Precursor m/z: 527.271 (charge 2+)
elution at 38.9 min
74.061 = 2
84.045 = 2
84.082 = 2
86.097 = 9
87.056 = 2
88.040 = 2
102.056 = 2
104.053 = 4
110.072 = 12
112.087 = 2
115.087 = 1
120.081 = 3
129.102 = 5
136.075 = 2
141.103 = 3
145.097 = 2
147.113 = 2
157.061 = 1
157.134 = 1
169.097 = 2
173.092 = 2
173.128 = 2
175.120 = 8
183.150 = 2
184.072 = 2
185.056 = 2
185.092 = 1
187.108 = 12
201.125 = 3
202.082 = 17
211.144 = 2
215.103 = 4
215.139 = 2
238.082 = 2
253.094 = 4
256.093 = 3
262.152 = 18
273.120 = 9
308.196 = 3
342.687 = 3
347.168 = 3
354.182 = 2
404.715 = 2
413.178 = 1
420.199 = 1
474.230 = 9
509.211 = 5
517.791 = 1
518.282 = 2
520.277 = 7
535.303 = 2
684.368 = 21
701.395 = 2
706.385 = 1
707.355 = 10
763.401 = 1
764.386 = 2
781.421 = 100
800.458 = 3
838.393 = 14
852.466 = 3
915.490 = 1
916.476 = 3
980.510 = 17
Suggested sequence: NSAPPIPDSR (confidence 99%)
Formula: C44H72N14O16
Calculated mass: 1052.5251 Da
Matched intensity: 61%
Cleavages seen: 6 of 9
Measured neutral mass: 1052.527 Da
Order taken from the database: N1-S2, P5-I6, P7-D8
Assignments:
781.421,y7
684.368,y6
262.152,y2
202.082,b2
86.097,L/I immonium
474.230,y4
273.120,b3
175.120,y1
520.277,internal PPIPD
256.093,b3-NH3
308.196,internal PPI
141.103,internal AP-CO
852.466,y8
342.687,y6^2+
184.072,b2-H2O
169.097,internal AP
87.056,a1
88.040,D immonium
185.056,b2-NH3
112.087,R-NH3 immonium
183.150,internal PI-CO
211.144,internal PI

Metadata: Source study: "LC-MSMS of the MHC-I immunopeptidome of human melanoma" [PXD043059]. Biological source: Homo sapiens. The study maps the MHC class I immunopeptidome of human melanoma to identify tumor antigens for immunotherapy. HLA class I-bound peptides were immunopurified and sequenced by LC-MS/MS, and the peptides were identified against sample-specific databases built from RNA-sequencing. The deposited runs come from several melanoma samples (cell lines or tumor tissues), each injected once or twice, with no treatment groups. Conditions of this sample: extract: MHC class I immunoprecipitated peptides. Digestion protocol: none (no protease). Instrument used: orbitrap.